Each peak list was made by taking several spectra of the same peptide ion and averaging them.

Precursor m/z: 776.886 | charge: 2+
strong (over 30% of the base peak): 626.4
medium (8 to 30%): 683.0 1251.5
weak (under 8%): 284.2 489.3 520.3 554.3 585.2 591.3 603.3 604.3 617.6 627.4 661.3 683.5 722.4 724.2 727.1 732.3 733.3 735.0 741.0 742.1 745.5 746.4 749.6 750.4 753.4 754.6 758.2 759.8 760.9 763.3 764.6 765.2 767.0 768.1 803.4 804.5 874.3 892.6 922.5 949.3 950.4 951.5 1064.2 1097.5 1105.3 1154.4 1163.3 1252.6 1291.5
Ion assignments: 489.3 -> y4+; 661.3 -> y6+; 950.4 -> y9+; 1251.5 -> y12+; 626.4 -> y12++; 683.0 -> y13++; 750.4 -> b7+; 874.3 -> b9-H2O+; 951.5 -> y9+ isotope; 1252.6 -> y12+ isotope
Putative IDs:
1. TSIPGFFAAGDVQDK 0.99
Formula: C70H105N17O23; Calculated mass: 1551.7569 Da; Intensity explained: 68%; Bond coverage: 6 of 14; Protein match: Thioredoxin reductase (trr1, Q92375); Order not fixed by the main ion series: T1-S2, P4-F6, G10-D11, V12-K15

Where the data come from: The sample material stems from Schizosaccharomyces pombe. MS2 fragmentation method: CID. Fragments were measured at unit resolution, so match them within 0.5 m/z.